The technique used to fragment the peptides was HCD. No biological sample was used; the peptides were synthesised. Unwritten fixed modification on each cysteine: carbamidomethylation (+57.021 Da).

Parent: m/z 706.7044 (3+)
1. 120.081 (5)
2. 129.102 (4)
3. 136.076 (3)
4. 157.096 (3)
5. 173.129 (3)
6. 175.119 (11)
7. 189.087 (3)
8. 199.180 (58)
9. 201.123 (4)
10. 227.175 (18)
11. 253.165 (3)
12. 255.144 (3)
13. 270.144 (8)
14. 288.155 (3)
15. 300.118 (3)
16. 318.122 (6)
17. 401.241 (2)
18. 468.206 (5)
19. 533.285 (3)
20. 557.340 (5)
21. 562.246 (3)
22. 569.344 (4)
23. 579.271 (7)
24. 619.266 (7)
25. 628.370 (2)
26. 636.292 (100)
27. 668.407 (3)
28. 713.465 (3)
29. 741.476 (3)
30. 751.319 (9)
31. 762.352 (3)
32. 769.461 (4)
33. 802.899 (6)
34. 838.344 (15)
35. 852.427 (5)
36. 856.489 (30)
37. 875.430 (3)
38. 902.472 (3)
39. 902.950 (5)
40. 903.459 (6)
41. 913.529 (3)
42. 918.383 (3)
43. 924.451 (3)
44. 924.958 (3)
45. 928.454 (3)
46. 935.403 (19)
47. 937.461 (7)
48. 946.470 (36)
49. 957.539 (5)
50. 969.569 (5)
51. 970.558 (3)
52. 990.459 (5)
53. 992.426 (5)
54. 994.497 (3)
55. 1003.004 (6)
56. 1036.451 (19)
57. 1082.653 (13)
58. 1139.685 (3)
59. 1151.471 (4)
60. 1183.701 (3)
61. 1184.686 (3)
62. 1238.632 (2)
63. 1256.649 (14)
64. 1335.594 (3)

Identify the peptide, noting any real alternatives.
LLSTVIRALDTPSDGPFCR (99%)

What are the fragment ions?
120.081 → imm(F)
173.129 → LS-CO internal
175.119 → y1
189.087 → ST internal
199.180 → a2
201.123 → LS internal
227.175 → b2
270.144 → STV-H2O internal
288.155 → STV internal
300.118 → PSD internal
318.122 → y2-NH3
401.241 → LSTV internal
468.206 → y8²⁺
562.246 → y4-NH3
579.271 → y4
619.266 → y5-NH3
636.292 → y5
751.319 → y6
802.899 → y14²⁺
838.344 → y7
852.427 → y15²⁺
902.950 → y16²⁺
903.459 → y16²⁺+i
918.383 → y8-NH3
935.403 → y8
937.461 → y17-H2O²⁺
946.470 → y17²⁺
994.497 → y18-NH3²⁺
1003.004 → y18²⁺
1036.451 → y9
1082.653 → b10
1151.471 → y10
1183.701 → b11
1335.594 → y12

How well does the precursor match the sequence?
The theoretical m/z is 706.7053, which gives an error of -1.2 ppm.

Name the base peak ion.
m/z 636.292 is labelled y5, which refers to the last 5 residues (GPFCR), charge 1+.

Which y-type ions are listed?
y1, y4, y5, y6, y7, y8, y9, y10, y12, y14, y15, y16, y17 and y18.